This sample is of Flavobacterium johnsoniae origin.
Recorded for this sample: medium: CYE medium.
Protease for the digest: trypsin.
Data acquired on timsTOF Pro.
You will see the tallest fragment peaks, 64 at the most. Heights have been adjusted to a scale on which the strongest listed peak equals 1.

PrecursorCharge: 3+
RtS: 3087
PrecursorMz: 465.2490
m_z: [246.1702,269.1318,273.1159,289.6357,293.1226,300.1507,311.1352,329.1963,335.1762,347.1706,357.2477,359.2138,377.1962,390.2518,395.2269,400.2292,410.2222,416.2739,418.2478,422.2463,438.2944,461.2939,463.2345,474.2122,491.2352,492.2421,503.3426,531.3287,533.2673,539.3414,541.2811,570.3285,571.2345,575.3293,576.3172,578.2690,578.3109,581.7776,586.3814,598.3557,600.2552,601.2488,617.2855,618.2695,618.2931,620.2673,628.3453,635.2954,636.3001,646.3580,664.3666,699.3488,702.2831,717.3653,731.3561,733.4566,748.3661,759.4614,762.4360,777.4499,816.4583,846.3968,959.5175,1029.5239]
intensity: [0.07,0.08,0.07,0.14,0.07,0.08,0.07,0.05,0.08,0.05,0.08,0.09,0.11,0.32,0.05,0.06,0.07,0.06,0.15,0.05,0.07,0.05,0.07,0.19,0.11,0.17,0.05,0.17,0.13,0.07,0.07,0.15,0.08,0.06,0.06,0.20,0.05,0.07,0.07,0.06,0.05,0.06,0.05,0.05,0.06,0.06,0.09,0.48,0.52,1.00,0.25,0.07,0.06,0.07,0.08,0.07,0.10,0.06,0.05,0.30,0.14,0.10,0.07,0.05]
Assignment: KFAAIDIGSNAMR
Confidence in the match: 99%
Also possible: none found
Formula: C60H100N18O18S
Theoretical neutral mass: 1392.7184 Da
Mass error: +4.9 ppm
Backbone bonds with an ion: 7 of 12
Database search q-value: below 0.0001
Neutral mass: 1392.725 Da
Residues whose order the peaks leave open: K1-A4, A11-R13
Explained peaks:
289.6357 → y(5)++
329.1963 → b(3)-H2O
377.1962 → y(3)
390.2518 → a(4)
400.2292 → b(4)-H2O
418.2478 → b(4)
474.2122 → y(4)-NH3
491.2352 → y(4)
531.3287 → b(5)
578.2690 → y(5)
617.2855 → y(6)-H2O
618.2695 → y(6)-NH3
628.3453 → b(6)-H2O
635.2954 → y(6)
646.3580 → b(6)
731.3561 → y(7)-NH3
748.3661 → y(7)
816.4583 → b(8)
1029.5239 → y(10)-H2O